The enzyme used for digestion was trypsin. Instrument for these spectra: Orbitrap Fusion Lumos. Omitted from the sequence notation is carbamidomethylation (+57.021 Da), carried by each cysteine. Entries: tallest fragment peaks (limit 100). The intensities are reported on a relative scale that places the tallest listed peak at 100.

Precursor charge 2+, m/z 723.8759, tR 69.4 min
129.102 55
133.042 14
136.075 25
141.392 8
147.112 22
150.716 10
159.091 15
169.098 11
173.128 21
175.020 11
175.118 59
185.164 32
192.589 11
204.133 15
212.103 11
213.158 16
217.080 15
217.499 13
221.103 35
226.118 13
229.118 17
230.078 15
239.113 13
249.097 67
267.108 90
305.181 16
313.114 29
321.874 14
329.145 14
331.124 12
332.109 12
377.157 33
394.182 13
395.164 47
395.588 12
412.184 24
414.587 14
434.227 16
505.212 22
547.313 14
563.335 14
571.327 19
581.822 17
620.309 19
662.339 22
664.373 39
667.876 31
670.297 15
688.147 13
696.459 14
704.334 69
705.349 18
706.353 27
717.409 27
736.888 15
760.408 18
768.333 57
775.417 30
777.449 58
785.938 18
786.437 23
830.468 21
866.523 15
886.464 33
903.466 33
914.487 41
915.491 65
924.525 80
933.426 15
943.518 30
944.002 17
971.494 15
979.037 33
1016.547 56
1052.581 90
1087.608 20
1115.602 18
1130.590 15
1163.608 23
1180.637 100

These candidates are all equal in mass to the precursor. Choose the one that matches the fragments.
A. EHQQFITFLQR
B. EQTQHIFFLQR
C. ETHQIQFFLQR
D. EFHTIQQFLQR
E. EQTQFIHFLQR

A

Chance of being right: 0.99
Ions assigned: 175.12 -> y1, 239.11 -> a2, 249.10 -> b2-H2O, 267.11 -> b2, 377.16 -> b3-H2O, 394.18 -> int(HQQ), 395.16 -> b3, 505.21 -> b4-H2O, 563.34 -> y4, 581.82 -> y9-H2O++, 664.37 -> y5, 670.30 -> b5, 777.45 -> y6, 924.53 -> y7, 1052.58 -> y8, 1163.61 -> y9-NH3, 1180.64 -> y9